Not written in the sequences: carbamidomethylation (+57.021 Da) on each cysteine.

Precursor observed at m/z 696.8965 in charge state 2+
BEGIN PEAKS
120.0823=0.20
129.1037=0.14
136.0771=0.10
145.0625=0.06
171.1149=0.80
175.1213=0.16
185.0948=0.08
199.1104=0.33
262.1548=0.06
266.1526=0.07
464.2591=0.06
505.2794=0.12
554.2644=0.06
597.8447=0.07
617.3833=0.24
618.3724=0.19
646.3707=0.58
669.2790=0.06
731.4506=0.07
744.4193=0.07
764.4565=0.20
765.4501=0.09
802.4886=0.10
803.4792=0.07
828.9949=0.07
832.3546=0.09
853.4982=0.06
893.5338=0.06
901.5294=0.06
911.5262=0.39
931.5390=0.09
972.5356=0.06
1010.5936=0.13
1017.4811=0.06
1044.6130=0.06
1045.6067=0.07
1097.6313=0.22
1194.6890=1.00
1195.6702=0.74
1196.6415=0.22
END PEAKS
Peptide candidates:
1. TPPSVFFPVFVR (99%)
Modified residues: none | Molecular formula: C70H101N15O15 | Calculated mass: 1391.7602 Da | Error: +13.1 ppm | Share of listed intensity explained: 61% | Bond coverage: 9 of 11 | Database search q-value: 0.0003
Peak assignments: 175.1213 is y1 | 617.3833 is y5 | 764.4565 is y6 | 911.5262 is y7 | 1010.5936 is y8 | 1097.6313 is y9 | 1194.6890 is y10 | 597.8447 is y10^2+ | 646.3707 is y11^2+ | 199.1104 is b2 | 972.5356 is b9 | 464.2591 is b5-18 | 171.1149 is a2 | 185.0948 is int. PS | 120.0823 is Imm-F

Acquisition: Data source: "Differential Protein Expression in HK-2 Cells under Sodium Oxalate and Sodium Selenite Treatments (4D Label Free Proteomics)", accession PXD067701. The sample was sourced from Homo sapiens. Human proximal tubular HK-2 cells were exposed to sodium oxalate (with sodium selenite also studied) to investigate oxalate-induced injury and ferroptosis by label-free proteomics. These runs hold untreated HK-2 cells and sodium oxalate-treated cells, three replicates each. Digestion enzyme: trypsin. Which instrument and fragmentation? Q Exactive and HCD.